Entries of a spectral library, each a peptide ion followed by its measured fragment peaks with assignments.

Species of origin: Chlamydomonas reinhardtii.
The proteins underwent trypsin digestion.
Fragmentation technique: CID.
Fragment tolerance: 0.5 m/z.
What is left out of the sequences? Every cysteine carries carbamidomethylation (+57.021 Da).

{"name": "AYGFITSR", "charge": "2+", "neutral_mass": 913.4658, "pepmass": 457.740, "msms": [[680.36,100,"y6"],[681.27,47,"y6 13C"],[448.85,47,"parent-H2O^2"],[476.32,40,"y4"],[439.31,32,"b4"],[491.96,30],[207.33,30,"a2"],[235.29,22,"b2"],[440.27,20],[363.33,20,"y3"],[552.34,17,"b5"],[411.33,15,"a4"],[372.36,12],[246.32,12],[326.92,11],[623.36,11,"y5"],[422.46,10,"y7^2"],[441.24,9],[369.37,9],[553.26,8,"b5 13C"],[292.30,8,"b3"],[339.32,7],[627.36,7],[477.35,7,"y4 13C"],[412.33,6],[288.42,6],[525.52,6],[407.78,5],[567.59,5],[136.33,5],[406.92,5],[721.32,5],[496.00,4],[430.26,4],[364.28,4,"y3 13C"],[557.83,4],[425.50,4],[429.26,4],[524.33,4],[624.32,4,"y5 13C"],[262.35,4,"y2"],[397.92,4],[608.60,4],[428.16,4],[573.35,4],[394.45,4],[576.59,4],[603.46,4],[653.35,3,"b6"],[393.51,3],[543.24,3],[341.26,3],[427.28,3],[446.32,3],[549.35,3],[175.31,3,"y1"],[572.55,3],[555.33,3],[531.48,3],[566.60,3],[392.88,3],[208.38,3],[575.31,2],[628.34,2]]}
Match confidence: 99%

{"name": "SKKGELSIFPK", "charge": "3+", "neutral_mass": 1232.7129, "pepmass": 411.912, "msms": [[394.16,100],[467.97,71],[405.88,55,"parent-H2O^3"],[395.10,42],[384.37,36],[403.75,34],[402.94,33],[591.31,24,"y5"],[512.42,23],[391.08,23,"y3"],[480.24,19],[475.52,17],[313.27,17],[327.19,17,"b3-NH3"],[399.81,17],[509.98,16,"y9^2"],[479.14,15],[517.38,14],[322.24,13,"b6^2"],[504.37,13,"y4"],[505.40,12],[244.14,12,"y2"],[341.10,12],[400.75,12],[297.14,11],[495.61,11],[308.27,11],[560.82,11],[355.19,11],[370.20,11],[230.12,10],[481.90,9],[365.55,9],[470.28,9],[547.00,9],[368.33,9],[243.01,9],[592.29,9,"y5 13C"],[367.17,9],[487.30,9],[392.09,8,"y3 13C"],[401.97,8],[398.84,8],[473.48,8],[553.39,8],[397.75,8],[366.23,8],[526.79,8],[530.36,8,"b5"],[351.33,8],[513.05,8],[643.28,8,"b6"],[466.24,7],[356.74,7],[493.46,7],[544.23,7],[226.17,7,"y2-H2O"],[567.35,7],[379.45,6],[511.10,6],[396.81,6],[325.05,6],[296.14,6,"y5^2"],[298.26,6]]}
Match confidence: 99%

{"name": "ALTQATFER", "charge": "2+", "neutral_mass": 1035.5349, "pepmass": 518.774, "msms": [[509.91,100,"parent-H2O^2"],[500.35,28],[426.91,21,"y7^2"],[501.30,19],[303.28,19,"y5-H2O^2"],[490.31,14],[503.16,9],[852.38,9,"y7"],[623.31,9,"y5"],[281.26,7],[417.79,7],[552.26,7,"y4"],[823.33,6],[491.37,6],[774.31,6],[474.32,6],[502.28,5],[485.32,5,"b5"],[330.29,5],[751.34,5,"y6"],[451.28,4,"y3"],[418.43,4],[405.27,4],[624.32,4,"y5 13C"],[506.21,4],[290.32,4],[475.34,4],[853.38,4,"y7 13C"],[483.35,4],[308.29,4],[889.39,4],[286.27,3],[595.26,3],[507.03,3],[276.26,3],[473.30,3],[348.26,3],[775.30,3],[467.31,3,"b5-H2O"],[563.24,3],[396.36,3],[822.33,3],[468.47,3],[447.48,3],[263.19,2],[496.32,2],[437.38,2],[639.35,2],[328.35,2],[484.28,2],[594.29,2],[419.35,2],[436.59,2],[497.11,2],[445.29,2],[604.54,2],[175.27,2],[395.30,2],[413.33,2],[629.87,2],[486.38,2,"b5 13C"],[638.69,2],[185.23,2],[415.20,2]]}
Match confidence: 99%

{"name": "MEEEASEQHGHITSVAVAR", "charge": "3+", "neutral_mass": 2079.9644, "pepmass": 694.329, "msms": [[911.15,100,"y17^2"],[684.93,44],[782.03,43,"y15^2"],[746.54,37,"y14^2"],[644.99,34],[676.89,34],[945.47,32],[846.64,31,"y16^2"],[676.26,27],[975.71,26,"y18^2"],[675.57,26],[601.83,26],[683.78,24],[682.67,19],[666.39,19],[645.87,18],[633.43,18,"b11^2"],[685.85,17],[895.92,16],[940.65,15],[901.80,14],[663.26,14],[703.38,14,"y7"],[630.38,13],[902.49,13],[650.61,13],[629.49,12],[607.86,12,"y17^3"],[681.82,11],[566.37,11],[679.03,11],[911.94,11],[672.06,11],[946.50,11],[627.50,10],[678.18,10],[565.31,10],[941.56,9],[672.98,8],[648.39,8],[261.09,8,"b2"],[638.28,8,"y12^2"],[660.90,8],[837.52,7,"y16-H2O^2"],[425.19,7],[782.96,7],[671.01,7],[816.49,7,"y8"],[664.47,7],[679.99,7],[658.43,7],[634.35,7],[662.01,7],[673.82,7],[443.08,6],[966.74,6],[619.34,6],[704.39,6,"y7 13C"],[668.35,6],[602.55,6,"y6"],[649.43,6],[646.82,6],[1016.51,6],[731.19,6]]}
Match confidence: 99%